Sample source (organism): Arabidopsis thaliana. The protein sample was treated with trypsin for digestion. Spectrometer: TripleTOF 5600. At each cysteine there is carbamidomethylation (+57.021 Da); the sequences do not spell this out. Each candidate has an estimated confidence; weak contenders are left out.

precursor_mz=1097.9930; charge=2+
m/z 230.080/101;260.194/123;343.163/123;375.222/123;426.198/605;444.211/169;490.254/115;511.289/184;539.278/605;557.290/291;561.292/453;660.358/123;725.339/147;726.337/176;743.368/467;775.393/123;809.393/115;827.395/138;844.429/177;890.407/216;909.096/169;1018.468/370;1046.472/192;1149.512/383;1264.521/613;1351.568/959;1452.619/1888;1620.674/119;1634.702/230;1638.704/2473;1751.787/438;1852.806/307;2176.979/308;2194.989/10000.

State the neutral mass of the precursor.
2193.971 Da, from (m/z − 1.00728) × 2.

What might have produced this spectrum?
DNLTLWTSDMQDDVADDIK (99%)

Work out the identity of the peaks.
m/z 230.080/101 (b2);260.194/123 (y2);343.163/123 (b3);375.222/123 (y3);426.198/605 (b4-H2O);444.211/169 (b4);490.254/115 (y4);511.289/184 (n/a);539.278/605 (b5-H2O);557.290/291 (b5);561.292/453 (y5);660.358/123 (y6);725.339/147 (n/a);726.337/176 (b6-NH3);743.368/467 (b6);775.393/123 (y7);809.393/115 (n/a);827.395/138 (b7-NH3);844.429/177 (b7);890.407/216 (y8);909.096/169 (n/a);1018.468/370 (y9);1046.472/192 (b9);1149.512/383 (y10);1264.521/613 (y11);1351.568/959 (y12);1452.619/1888 (y13);1620.674/119 (y14-H2O);1634.702/230 (b14);1638.704/2473 (y14);1751.787/438 (y15);1852.806/307 (y16);2176.979/308 (n/a);2194.989/10000 (precursor).

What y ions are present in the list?
y2, y3, y4, y5, y6, y7, y8, y9, y10, y11, y12, y13, y14, y15 and y16.

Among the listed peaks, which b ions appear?
b2, b3, b4, b5, b6, b7, b9 and b14.

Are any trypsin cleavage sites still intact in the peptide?
No.